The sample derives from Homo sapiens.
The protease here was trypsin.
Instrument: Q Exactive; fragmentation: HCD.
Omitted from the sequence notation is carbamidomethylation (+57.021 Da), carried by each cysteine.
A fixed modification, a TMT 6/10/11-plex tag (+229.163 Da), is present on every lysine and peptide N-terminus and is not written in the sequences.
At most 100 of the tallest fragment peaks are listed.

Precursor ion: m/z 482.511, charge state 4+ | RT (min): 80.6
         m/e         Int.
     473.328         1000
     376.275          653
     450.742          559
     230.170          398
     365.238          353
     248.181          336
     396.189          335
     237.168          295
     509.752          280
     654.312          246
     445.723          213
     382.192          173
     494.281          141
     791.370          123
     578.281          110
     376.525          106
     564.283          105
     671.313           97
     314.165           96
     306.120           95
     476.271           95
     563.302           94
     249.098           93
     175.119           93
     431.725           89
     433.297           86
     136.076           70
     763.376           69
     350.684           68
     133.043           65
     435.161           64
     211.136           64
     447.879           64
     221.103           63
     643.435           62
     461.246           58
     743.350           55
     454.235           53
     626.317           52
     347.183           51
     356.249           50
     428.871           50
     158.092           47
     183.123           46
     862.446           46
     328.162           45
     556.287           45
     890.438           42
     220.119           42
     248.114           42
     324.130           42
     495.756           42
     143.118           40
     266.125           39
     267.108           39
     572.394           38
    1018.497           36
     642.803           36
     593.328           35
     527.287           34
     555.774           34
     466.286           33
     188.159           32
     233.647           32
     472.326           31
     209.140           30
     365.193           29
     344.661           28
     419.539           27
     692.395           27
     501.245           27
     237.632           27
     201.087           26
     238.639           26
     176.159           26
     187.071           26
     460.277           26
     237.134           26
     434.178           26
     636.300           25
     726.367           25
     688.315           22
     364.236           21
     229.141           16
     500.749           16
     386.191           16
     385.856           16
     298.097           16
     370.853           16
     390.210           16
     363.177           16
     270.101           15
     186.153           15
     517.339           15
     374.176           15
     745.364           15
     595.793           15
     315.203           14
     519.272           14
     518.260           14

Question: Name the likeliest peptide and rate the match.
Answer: {"YTCHVQHEGLPK": "99%"}

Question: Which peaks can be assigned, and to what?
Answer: imm(C(cam)) (133.043) | imm(Y) (136.076) | int EG (187.071) | int HV-CO (209.140) | intact tag (230.170) | int HV (237.134) | y2++ (237.168) | int HE-H2O (249.098) | int QH (266.125) | int HE (267.108) | int CH-CO (270.101) | int CH (298.097) | int HEG-H2O (306.120) | int HEG (324.130) | int HVQ (365.193) | a1 (365.238) | y1 (376.275) | b7+++ (385.856) | b7+++ isotope (386.191) | b4++ (396.189) | b8+++ (428.871) | b5++ (445.723) | b9+++ (447.879) | a2 (466.286) | y2 (473.328) | b2-H2O (476.271) | b2 (494.281) | b6-H2O++ (500.749) | b6++ (509.752) | b7++ (578.281) | a3 (626.317) | b3-H2O (636.300) | b8++ (642.803) | y4 (643.435) | b3 (654.312) | b9++ (671.313) | a4 (763.376) | b4 (791.370) | a5 (862.446) | b5 (890.438) | b6 (1018.497)

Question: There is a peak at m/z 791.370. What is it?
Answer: m/z 791.370: b4, the first 4 residues (YTCH), charge 1+.